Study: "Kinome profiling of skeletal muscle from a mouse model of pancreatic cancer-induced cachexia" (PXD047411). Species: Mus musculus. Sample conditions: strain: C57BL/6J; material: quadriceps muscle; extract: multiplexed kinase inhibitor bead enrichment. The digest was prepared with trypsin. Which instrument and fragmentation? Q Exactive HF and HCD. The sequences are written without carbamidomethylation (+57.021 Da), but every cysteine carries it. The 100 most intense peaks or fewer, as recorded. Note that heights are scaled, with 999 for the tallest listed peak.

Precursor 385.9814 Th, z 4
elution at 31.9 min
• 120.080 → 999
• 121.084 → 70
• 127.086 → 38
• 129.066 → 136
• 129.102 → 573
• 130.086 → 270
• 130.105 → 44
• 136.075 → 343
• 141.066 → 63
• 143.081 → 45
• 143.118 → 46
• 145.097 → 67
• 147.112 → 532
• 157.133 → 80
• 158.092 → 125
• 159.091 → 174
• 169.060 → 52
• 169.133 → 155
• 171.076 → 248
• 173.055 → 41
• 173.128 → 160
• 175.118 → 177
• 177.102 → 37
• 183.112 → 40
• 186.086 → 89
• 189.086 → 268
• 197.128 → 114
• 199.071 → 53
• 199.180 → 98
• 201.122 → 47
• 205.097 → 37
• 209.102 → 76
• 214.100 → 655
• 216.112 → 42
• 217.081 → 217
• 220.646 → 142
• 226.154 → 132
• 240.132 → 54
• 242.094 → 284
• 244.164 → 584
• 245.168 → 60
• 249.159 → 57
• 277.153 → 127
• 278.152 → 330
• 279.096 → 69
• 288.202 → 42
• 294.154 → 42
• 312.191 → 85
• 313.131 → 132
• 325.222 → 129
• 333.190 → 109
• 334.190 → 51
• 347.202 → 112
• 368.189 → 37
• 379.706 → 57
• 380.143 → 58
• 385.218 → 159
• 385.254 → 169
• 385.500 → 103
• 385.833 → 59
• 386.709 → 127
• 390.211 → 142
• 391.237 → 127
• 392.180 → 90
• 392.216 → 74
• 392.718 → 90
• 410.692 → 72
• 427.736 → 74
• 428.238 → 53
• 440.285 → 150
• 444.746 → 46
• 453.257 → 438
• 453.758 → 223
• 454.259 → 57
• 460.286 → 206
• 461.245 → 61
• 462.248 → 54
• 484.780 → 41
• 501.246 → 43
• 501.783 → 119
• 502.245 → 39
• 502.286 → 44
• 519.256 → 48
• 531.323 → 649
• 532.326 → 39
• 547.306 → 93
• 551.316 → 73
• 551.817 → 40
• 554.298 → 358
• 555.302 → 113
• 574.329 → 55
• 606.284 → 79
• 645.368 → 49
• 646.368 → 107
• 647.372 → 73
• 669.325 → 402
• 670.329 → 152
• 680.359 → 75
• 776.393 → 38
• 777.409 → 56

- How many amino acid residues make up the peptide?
  14 residues long.

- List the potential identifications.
  - KPVPEEKPPVPVPK (prob. 0.99)

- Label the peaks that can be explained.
  147.112: y_1; 244.164: y_2; 440.285: y_4; 220.646: y_4++; 226.154: b_2; 325.222: b_3; 551.316: b_5; 680.359: b_6; 453.257: b_8++; 501.783: b_9++; 129.102: y_1-H2O; 130.086: y_1-NH3; 444.746: b_8-NH3++; 130.105: y_1-H2O isotope; 245.168: y_2 isotope; 453.758: b_8++ isotope; 454.259: b_8++ 2nd isotope; 502.286: b_9++ isotope
Further peaks fit a co-eluting peptide: NALAHALQSAR, charge 3, m/z 384.55; its peaks: 175.118: y_1; 186.086: b_2; 333.190: y_3; 461.245: y_4; 574.329: y_5; 645.368: y_6